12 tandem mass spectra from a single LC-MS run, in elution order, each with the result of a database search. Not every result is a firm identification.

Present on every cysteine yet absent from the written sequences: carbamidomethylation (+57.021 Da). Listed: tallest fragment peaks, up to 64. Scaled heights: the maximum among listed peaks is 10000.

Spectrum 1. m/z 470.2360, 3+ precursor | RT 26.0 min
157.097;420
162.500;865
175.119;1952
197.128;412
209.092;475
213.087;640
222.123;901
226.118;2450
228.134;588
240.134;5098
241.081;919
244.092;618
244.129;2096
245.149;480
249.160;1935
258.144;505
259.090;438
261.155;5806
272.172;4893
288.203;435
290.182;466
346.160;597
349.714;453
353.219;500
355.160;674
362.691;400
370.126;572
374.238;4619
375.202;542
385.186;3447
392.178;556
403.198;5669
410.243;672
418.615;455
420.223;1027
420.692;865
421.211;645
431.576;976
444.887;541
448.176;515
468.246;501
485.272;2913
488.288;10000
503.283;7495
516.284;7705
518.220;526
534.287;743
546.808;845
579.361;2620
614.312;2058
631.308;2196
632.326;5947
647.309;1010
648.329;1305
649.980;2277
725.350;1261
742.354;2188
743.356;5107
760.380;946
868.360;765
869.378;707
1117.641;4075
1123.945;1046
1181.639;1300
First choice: EKYIDQEELNK
Confidence: very high, 99%
Chemical formula: C61H97N15O23; Order not fixed by the main ion series: E1-K2, N10-K11
Matched peaks:
* 516.284 = b4-H2O
* 503.283 = y4
* 632.326 = y5
* 261.155 = y2
* 403.198 = b3-H2O
* 743.356 = y6-NH3
* 240.134 = b2-H2O
* 374.238 = y3
* 485.272 = y4-H2O
* 631.308 = b5-H2O
* 244.129 = y2-NH3
* 614.312 = y5-H2O
* 760.380 = y6
* 241.081 = internal EE-H2O
* 534.287 = b4
* 421.211 = b3
* 244.092 = internal DQ
* 228.134 = internal LN
* 392.178 = internal YID
* 258.144 = b2
* 259.090 = internal EE

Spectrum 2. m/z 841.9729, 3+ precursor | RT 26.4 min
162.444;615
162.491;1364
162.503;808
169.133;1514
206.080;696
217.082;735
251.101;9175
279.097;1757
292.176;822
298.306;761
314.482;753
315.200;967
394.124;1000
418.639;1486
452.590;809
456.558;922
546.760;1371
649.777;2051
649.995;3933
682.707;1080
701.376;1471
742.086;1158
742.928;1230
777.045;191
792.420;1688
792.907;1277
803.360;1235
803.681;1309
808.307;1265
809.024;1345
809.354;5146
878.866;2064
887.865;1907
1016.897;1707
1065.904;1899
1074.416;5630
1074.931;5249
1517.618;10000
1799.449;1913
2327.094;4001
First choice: DYDEEEQGYDS(+79.97)EHEEERER
Confidence: low, 60%
Competing matches: something unlisted (low, 40%)
Matched peaks:
* 1517.618 = y12-H3PO4
* 251.101 = a2
* 1074.416 = y17-H3PO4 2+
* 887.865 = y14-H3PO4 2+
* 1065.904 = y16 2+
* 279.097 = b2
* 1016.897 = y16-H3PO4 2+
* 808.307 = y12 2+
* 394.124 = b3

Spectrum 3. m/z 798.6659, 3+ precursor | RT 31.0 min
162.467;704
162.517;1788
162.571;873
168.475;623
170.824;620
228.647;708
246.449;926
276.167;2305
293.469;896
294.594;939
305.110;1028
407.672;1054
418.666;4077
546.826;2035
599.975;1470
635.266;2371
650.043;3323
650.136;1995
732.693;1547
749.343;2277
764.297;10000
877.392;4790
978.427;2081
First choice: TDGVKESSES(+79.97)TNTTIEDEDTR
Confidence: very low, 20%
Competing matches: TDGVKESS(+79.97)ESTNTTIEDEDTR (very low, 20%); TDGVKES(+79.97)SESTNTTIEDEDTR (very low, 20%); T(+79.97)DGVKESSESTNTTIEDEDTR (very low, 15%); something unlisted (very low, 25%)
Matched peaks under the best match:
* 764.297 = y6
* 877.392 = y7
* 635.266 = y5
* 276.167 = y2
* 978.427 = y8

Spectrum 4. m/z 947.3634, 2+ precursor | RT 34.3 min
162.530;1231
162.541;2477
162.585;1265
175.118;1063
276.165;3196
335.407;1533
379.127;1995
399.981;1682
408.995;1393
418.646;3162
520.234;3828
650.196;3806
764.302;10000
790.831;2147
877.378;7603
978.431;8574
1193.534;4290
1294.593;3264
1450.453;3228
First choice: ESS(+79.97)ESTNTTIEDEDTR
Confidence: very low, 35%
Competing matches: ESSES(+79.97)TNTTIEDEDTR (very low, 30%); ES(+79.97)SESTNTTIEDEDTR (very low, 20%); ESSEST(+79.97)NTTIEDEDTR (very low, 5%)
Protein: calcium/calmodulin-dependent protein kinase (LOC113063851, A0A6P6M021); Residues: 340-355
Matched peaks under the best match:
* 764.302 = y6
* 978.431 = y8
* 877.378 = y7
* 1193.534 = y10
* 520.234 = y4
* 276.165 = y2
* 175.118 = y1

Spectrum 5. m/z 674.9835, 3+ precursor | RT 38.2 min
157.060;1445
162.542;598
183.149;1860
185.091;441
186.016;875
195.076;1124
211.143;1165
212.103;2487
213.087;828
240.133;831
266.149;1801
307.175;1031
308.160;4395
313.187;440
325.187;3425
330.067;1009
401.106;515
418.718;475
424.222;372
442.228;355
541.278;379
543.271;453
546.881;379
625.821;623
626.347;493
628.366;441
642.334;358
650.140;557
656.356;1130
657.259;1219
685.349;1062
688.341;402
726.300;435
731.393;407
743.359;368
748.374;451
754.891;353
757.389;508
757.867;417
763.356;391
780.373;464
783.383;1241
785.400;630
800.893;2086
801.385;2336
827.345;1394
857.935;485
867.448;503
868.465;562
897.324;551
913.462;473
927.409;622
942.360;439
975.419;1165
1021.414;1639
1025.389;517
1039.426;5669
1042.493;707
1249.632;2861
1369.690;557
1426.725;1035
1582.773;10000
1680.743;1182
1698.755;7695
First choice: NPLPSKETIEQEKQAGSS(+79.97)
Confidence: moderate, 70%
Competing matches: NPLPSKETIEQEKQAGS(+79.97)S (very low, 20%)
Protein: Thymosin beta (LOC113108206, A0A343X8I2); Residues: 27-44
Matched peaks under the best match:
* 1698.755 = y15
* 308.160 = b3-NH3
* 325.187 = b3
* 212.103 = b2
* 800.893 = y15-H3PO4 2+
* 657.259 = y6
* 1680.743 = y15-H2O
* 656.356 = internal PSKETI
* 195.076 = b2-NH3
* 307.175 = b3-H2O
* 330.067 = y3
* 186.016 = y1
* 1025.389 = y9-H2O
* 401.106 = y4
* 867.448 = b8
* 313.187 = internal PSK
* 442.228 = internal PSKE

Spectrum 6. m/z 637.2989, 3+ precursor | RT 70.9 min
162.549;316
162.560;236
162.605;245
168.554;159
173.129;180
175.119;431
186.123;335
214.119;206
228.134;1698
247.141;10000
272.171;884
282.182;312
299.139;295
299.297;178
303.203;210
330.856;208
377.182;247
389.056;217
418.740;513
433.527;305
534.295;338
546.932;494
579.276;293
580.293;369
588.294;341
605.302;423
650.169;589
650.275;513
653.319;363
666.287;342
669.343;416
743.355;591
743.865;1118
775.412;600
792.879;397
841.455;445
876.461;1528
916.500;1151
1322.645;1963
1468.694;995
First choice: INVYYNEAS(+79.97)GGKYVPR
Confidence: very high, 99%
Chemical formula: C83H125N22O28P; Order not fixed by the main ion series: I1-N2, V3-Y5, N6-K12
Matched peaks:
* 1322.645 = y12-H3PO4
* 228.134 = b2
* 916.500 = y9-H3PO4
* 272.171 = y2
* 743.355 = y13-H3PO4 2+
* 175.119 = y1
* 792.879 = y14-H3PO4 2+
* 580.293 = y11-H3PO4 2+
* 653.319 = b5
* 534.295 = y4
* 186.123 = y3 2+
* 377.182 = internal NVY

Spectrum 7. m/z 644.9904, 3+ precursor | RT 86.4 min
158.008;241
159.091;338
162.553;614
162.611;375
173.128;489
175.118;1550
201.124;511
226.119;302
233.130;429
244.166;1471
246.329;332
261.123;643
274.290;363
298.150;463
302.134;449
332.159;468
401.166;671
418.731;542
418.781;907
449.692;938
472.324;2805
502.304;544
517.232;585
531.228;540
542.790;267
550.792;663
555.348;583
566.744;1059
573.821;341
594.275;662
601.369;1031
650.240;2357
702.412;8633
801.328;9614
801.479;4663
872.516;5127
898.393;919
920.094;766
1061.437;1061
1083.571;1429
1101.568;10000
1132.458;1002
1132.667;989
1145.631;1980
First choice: RPSANCDPYAVTEALIR
Confidence: very high, 99%
Chemical formula: C82H133N25O27S; Order not fixed by the main ion series: R1-D7, A14-I16
Matched peaks:
* 801.328 = b7
* 702.412 = y6
* 872.516 = y8
* 801.479 = y7
* 472.324 = y4
* 175.118 = y1
* 1061.437 = b9
* 566.744 = b10 2+
* 601.369 = y5
* 449.692 = b8 2+
* 898.393 = b8
* 401.166 = b7 2+
* 261.123 = internal PY
* 531.228 = b9 2+
* 201.124 = internal VT
* 173.128 = internal VT-CO
* 332.159 = internal PYA
* 302.134 = internal TEA
* 233.130 = internal PY-CO

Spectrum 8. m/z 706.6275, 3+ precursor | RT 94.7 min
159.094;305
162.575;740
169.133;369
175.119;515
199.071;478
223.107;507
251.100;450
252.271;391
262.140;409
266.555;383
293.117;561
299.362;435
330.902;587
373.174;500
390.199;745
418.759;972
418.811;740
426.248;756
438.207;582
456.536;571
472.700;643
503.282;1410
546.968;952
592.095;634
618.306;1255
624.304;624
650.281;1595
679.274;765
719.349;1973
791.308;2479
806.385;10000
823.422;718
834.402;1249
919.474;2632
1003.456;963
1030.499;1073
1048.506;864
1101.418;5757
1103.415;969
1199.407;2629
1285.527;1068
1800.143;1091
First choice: S(+79.97)RSLS(+79.97)ESYELSTDLQDK
Confidence: very low, 35%
Competing matches: S(+79.97)RSLSES(+79.97)YELSTDLQDK (very low, 25%); SRS(+79.97)LSES(+79.97)YELSTDLQDK (very low, 15%); SRS(+79.97)LS(+79.97)ESYELSTDLQDK (very low, 10%); something unlisted (very low, 15%)
Matched peaks under the best match:
* 806.385 = y7
* 1101.418 = b9-H3PO4
* 919.474 = y8
* 1199.407 = b9
* 719.349 = y6
* 503.282 = y4
* 618.306 = y5
* 1030.499 = y9-H2O
* 1048.506 = y9
* 426.248 = b4-H3PO4
* 390.199 = y3
* 223.107 = internal SY-CO
* 373.174 = y3-NH3
* 251.100 = internal SY
* 262.140 = y2

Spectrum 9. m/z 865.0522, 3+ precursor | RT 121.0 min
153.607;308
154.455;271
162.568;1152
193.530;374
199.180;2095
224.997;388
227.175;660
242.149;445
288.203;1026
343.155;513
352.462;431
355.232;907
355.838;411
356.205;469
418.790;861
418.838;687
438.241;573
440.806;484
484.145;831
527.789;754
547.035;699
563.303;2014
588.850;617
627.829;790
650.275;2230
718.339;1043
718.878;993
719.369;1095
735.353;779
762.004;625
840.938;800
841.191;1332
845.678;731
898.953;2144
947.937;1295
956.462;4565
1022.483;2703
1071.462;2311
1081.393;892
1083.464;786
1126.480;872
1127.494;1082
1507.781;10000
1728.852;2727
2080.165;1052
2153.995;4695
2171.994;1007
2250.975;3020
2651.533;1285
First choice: LLQMDS(+79.97)GYAS(+79.97)IEAPSRAPEELR
Confidence: moderate, 75%
Competing matches: LLQMDSGY(+79.97)AS(+79.97)IEAPSRAPEELR (very low, 15%)
Matched peaks under the best match:
* 1507.781 = y14-H3PO4
* 199.180 = a2
* 563.303 = y10 2+
* 947.937 = y17-H3PO4 2+
* 288.203 = y2
* 718.878 = y13-H3PO4 2+
* 355.232 = b3
* 627.829 = y11 2+
* 527.789 = y9 2+
* 227.175 = b2

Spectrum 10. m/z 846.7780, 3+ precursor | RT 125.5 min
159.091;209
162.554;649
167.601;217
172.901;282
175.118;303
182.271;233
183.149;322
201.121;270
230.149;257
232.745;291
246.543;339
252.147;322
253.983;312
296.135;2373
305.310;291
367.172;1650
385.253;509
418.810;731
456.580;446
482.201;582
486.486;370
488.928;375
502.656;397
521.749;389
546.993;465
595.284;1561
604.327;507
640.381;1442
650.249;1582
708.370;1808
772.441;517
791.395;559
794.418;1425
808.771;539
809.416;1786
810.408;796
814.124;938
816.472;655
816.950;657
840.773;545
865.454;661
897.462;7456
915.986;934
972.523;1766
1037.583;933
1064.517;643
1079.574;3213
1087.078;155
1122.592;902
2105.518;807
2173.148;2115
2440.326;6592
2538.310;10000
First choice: TGHADLLTPLLTKLS(+79.97)PCPASPLR
Confidence: very high, 99%
Chemical formula: C109H185N30O35PS; Protein: WD repeat-containing protein 47b (wdr47b, A0A6P6J1D3); Residues: 278-300; Order not fixed by the main ion series: T1-H3, P9-S15, P16-C17, P18-S20, P21-L22
Matched peaks:
* 2538.310 = precursor
* 897.462 = y8
* 1079.574 = y10-H3PO4
* 296.135 = b3
* 708.370 = b7
* 809.416 = b8
* 972.523 = y17 2+
* 367.172 = b4
* 595.284 = b6
* 640.381 = y6
* 814.124 = precursor-H3PO4 3+
* 915.986 = y16 2+
* 1037.583 = y19-H3PO4 2+
* 865.454 = y15 2+
* 816.472 = y15-H3PO4 2+
* 482.201 = b5
* 791.395 = b8-H2O
* 840.773 = precursor-H2O 3+
* 772.441 = b15-H3PO4 2+
* 385.253 = y3
* 604.327 = y11-H3PO4 2+
* 175.118 = y1
* 230.149 = internal TK

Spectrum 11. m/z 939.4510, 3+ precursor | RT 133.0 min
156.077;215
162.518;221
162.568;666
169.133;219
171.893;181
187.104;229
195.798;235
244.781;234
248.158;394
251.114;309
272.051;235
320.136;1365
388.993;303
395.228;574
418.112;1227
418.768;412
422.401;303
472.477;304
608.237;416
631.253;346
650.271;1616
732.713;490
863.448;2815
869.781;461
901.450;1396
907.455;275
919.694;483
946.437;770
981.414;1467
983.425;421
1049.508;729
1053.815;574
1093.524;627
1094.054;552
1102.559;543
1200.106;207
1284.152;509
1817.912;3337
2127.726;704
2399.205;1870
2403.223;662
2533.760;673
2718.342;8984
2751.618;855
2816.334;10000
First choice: (+42.01)-AHS(+79.97)PVQGSLPGMQNLKADPEELFTK
Confidence: high, 90%
Chemical formula: C120H191N32O42PS; Order not fixed by the main ion series: A1-H2, P4-L9, P10-K16, A17-D18, P19-L22, T24-K25
Matched peaks:
* 2816.334 = precursor
* 1817.912 = y16
* 863.448 = y7
* 2399.205 = y22
* 981.414 = b9-H2O
* 901.450 = b9-H3PO4
* 320.136 = b3-H3PO4
* 418.112 = b3
* 1049.508 = y9
* 1093.524 = y20-NH3 2+
* 395.228 = y3
* 248.158 = y2
* 251.114 = b2
* 1200.106 = y22 2+

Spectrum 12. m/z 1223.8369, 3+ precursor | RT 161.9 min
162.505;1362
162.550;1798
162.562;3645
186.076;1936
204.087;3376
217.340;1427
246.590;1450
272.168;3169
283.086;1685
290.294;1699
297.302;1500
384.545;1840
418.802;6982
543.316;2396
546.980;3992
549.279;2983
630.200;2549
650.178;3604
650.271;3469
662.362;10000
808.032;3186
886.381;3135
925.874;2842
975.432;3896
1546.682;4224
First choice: KGPDLGEYDPLTQADS(+79.97)EDET(+79.97)EDDDLVLNYPR
Confidence: very low, 30%
Competing matches: KGPDLGEYDPLT(+79.97)QADSEDET(+79.97)EDDDLVLNYPR (very low, 15%); KGPDLGEYDPLT(+79.97)QADS(+79.97)EDETEDDDLVLNYPR (very low, 10%); something unlisted (low, 45%)
Matched peaks under the best match:
* 662.362 = y5
* 975.432 = b9
* 272.168 = y2
* 549.279 = y4

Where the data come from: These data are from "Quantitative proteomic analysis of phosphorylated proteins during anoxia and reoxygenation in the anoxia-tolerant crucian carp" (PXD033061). Species: Carassius carassius. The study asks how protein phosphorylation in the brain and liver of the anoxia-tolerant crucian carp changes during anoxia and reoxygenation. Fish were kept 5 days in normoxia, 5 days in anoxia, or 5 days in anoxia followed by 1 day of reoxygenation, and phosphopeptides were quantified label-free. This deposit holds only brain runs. Proteins were subjected to digestion with trypsin. Measurements were performed with Q Exactive as the instrument.